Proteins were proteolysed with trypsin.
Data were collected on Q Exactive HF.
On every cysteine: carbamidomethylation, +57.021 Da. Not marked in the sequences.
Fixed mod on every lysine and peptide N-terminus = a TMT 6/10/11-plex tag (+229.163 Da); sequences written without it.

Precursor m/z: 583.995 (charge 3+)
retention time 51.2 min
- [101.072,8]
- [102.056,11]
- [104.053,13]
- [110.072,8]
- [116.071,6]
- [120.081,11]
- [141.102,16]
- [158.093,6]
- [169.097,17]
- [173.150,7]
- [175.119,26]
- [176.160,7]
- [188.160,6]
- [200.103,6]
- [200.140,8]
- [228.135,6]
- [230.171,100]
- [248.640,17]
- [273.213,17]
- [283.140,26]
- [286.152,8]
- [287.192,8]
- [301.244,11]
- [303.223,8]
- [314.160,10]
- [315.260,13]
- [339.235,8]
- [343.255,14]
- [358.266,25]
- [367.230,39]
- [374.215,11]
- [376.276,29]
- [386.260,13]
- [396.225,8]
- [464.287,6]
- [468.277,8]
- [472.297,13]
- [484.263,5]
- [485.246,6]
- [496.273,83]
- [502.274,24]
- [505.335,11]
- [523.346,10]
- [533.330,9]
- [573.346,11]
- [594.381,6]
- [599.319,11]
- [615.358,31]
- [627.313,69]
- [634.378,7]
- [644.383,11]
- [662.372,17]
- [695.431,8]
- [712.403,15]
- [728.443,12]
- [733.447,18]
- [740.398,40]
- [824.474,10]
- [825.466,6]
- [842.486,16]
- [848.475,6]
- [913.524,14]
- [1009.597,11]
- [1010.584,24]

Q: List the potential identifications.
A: HEMLPANLIQAQR (high)

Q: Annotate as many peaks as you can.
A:
- y1, 175.119
- y3, 374.215
- y4, 502.274
- y5, 615.358
- y6, 728.443
- y7, 842.486
- y8, 913.524
- y9, 1010.584
- b1, 367.230
- b2, 496.273
- b2^2+, 248.640
- b3, 627.313
- b3^2+, 314.160
- b4, 740.398
- y1-17, 158.093
- y2-17, 286.152
- y4-18, 484.263
- y4-17, 485.246
- y7-17, 825.466
- a1, 339.235
- a2, 468.277
- a3, 599.319
- a4, 712.403
- int. PA-28, 141.102
- int. PA, 169.097
- int. QA, 200.103
- int. NL-28, 200.140
- int. NL, 228.135
- int. PAN, 283.140
- int. LPAN, 396.225
- imm Q, 101.072
- imm E, 102.056
- imm M, 104.053
- imm H, 110.072
- whole tag, 230.171